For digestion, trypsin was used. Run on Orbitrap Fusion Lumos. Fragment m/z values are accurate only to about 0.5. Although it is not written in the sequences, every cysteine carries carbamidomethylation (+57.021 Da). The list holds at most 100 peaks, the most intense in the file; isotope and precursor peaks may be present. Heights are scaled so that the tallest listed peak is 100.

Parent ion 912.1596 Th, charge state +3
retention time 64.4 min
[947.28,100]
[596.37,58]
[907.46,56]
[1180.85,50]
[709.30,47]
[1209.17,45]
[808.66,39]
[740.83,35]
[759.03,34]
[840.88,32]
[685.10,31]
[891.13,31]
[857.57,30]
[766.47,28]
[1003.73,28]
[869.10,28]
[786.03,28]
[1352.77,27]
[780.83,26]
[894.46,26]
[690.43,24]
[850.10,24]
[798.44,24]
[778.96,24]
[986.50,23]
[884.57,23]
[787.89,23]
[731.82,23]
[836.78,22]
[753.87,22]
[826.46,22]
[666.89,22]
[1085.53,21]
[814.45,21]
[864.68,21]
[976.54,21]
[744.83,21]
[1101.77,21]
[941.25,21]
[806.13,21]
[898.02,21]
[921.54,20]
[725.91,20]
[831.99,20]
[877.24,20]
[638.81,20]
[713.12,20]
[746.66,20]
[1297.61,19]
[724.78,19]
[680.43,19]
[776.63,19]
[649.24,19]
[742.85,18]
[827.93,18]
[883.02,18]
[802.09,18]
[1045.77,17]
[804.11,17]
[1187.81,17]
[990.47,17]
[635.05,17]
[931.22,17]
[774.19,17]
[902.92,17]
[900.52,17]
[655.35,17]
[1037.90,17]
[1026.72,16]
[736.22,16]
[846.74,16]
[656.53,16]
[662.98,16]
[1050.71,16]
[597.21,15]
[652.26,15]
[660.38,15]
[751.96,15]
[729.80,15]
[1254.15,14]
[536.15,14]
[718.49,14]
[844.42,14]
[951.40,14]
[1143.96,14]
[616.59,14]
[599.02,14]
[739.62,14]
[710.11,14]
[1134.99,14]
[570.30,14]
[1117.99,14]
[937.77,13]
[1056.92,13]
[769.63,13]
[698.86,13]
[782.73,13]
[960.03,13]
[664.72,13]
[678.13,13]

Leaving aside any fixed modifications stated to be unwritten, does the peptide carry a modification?
No reportable modification.

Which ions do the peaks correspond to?
947.28 = y18++; 596.37 = y6+; 907.46 = y9+; 1180.85 = y22++; 709.30 = y7+; 1209.17 = y23++; 808.66 = y8+; 740.83 = y14++; 840.88 = y16++; 1003.73 = y19++; 1352.77 = y13+; 921.54 = b9-H2O+; 597.21 = y6+ isotope; 710.11 = y7+ isotope

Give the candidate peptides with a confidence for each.
GFLGPEQLPDSLKGCEVVVIPAGVPR [near certain, 99%]

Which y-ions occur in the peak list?
y6, y7, y8, y9, y13, y14, y16, y18, y19, y22 and y23.

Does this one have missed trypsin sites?
1, namely after K13.